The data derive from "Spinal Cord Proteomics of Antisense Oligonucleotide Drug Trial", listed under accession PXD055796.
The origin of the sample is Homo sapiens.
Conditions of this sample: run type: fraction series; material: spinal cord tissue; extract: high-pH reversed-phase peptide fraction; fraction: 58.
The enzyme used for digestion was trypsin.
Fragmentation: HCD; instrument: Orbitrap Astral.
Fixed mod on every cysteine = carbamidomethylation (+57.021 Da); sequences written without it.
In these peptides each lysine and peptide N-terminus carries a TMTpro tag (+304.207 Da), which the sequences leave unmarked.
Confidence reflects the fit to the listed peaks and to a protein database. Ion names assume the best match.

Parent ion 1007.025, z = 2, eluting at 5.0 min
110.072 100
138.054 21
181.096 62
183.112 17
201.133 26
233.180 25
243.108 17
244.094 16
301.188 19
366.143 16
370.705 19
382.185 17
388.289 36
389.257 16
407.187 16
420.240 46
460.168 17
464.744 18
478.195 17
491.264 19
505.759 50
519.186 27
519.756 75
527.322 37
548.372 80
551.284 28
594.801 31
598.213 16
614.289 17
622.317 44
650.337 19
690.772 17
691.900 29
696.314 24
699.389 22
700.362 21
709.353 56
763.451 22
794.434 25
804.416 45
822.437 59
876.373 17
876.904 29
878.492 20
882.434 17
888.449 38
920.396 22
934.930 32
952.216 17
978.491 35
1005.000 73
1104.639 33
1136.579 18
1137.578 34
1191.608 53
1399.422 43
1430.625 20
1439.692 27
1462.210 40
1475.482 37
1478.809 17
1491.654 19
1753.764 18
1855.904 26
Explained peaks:
m/z 420.240: b1
m/z 460.168: internal-ESNE
m/z 548.372: y2
m/z 551.284: b2
m/z 622.317: b3
m/z 709.353: b4
m/z 804.416: b5-H2O
m/z 822.437: b5
m/z 878.492: y5
m/z 1191.608: y8
Peptide call: DMASLPSESNEPK (99%)
PTMs: only the fixed ones
Formula: C73[13C]14H143N17[15N]4O30S
Theoretical neutral mass: 2012.0382 Da
Matched intensity: 23%
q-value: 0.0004
Taxon: Homo sapiens
Observed mass: 2012.035 Da
Order not fixed by the main ion series: P6-E8, S9-E11, P12-K13